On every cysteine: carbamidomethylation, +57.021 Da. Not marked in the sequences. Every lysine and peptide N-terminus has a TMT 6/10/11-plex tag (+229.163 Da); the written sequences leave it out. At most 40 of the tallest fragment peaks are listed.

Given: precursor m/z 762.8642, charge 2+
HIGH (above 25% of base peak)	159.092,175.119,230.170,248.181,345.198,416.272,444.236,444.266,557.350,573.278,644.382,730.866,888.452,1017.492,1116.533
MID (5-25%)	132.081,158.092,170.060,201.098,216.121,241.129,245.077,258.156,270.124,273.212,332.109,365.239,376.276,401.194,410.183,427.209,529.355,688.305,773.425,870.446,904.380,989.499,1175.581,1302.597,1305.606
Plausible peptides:
1. DVLSEDEWM(ox)R (0.99)
Mods: oxidation on M9; Calculated monoisotopic mass: 1523.7129 Da; Precursor error: +0.6 ppm; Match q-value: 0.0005; Measured neutral mass: 1523.714 Da; Order not fixed by the main ion series: W8-M9
Explained peaks: 158.092: y1-NH3+; 159.092: Imm-W; 175.119: y1+; 230.170: whole tag; 245.077: internal-ED; 258.156: y2-CH4SO+; 332.109: internal-SED; 345.198: b1+; 416.272: a2+; 444.236: y3-CH4SO+; 444.266: b2+; 529.355: a3+; 557.350: b3+; 573.278: y4-CH4SO+; 644.382: b4+; 688.305: y5-CH4SO+; 730.866: prec-CH4SO++; 773.425: b5+; 870.446: b6-H2O+; 888.452: b6+; 904.380: y7-CH4SO+; 989.499: a7+; 1017.492: b7+; 1116.533: y9-CH4SO+

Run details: This sample is of Rattus norvegicus origin. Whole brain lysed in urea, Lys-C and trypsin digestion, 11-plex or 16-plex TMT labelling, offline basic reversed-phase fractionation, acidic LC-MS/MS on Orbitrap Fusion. Experimental condition: material: whole brain. Protease for the digest: trypsin. Acquisition details: instrument Orbitrap Fusion, fragmentation HCD.